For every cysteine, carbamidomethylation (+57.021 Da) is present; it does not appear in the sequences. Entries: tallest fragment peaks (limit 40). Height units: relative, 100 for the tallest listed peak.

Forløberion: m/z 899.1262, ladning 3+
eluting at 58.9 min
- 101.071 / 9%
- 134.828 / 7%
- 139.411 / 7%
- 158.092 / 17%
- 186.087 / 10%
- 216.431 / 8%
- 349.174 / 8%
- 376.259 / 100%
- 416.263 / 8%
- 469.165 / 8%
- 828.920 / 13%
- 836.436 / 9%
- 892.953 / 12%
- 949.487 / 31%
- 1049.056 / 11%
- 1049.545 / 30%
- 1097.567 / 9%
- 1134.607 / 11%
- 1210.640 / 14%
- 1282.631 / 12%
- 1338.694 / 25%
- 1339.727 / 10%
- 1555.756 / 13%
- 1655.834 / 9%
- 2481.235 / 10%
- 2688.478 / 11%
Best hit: NAQDGISLIQTSEGALNETHSILQR - good
Modifications: none | Calculated monoisotopic mass: 2694.3573 Da | Intensity explained: 32% | Cleavages seen: 7 of 24
Explained peaks:
- 101.071 / 9% "imm(Q)"
- 134.828 / 7% "n/a"
- 139.411 / 7% "n/a"
- 158.092 / 17% "a2"
- 186.087 / 10% "b2"
- 216.431 / 8% "n/a"
- 349.174 / 8% "n/a"
- 376.259 / 100% "n/a"
- 416.263 / 8% "y3"
- 469.165 / 8% "b5-NH3"
- 828.920 / 13% "n/a"
- 836.436 / 9% "n/a"
- 892.953 / 12% "n/a"
- 949.487 / 31% "n/a"
- 1049.056 / 11% "y19²⁺"
- 1049.545 / 30% "n/a"
- 1097.567 / 9% "y9"
- 1134.607 / 11% "n/a"
- 1210.640 / 14% "y10"
- 1282.631 / 12% "y24-NH3²⁺"
- 1338.694 / 25% "y12"
- 1339.727 / 10% "n/a"
- 1555.756 / 13% "n/a"
- 1655.834 / 9% "y15"
- 2481.235 / 10% "n/a"
- 2688.478 / 11% "n/a"

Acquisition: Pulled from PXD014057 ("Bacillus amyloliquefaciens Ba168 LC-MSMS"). Origin (species): Bacillus amyloliquefaciens. Experimental condition: strain: Ba168 (CGMCC 6462); material: culture supernatant proteins; medium: inorganic nitrogen medium (glucose, ammonium sulfate); time: 72 h; extract: ammonium sulfate precipitate, tryptic digest. Proteins were proteolysed with trypsin. The experiment used Q Exactive as its mass spectrometer.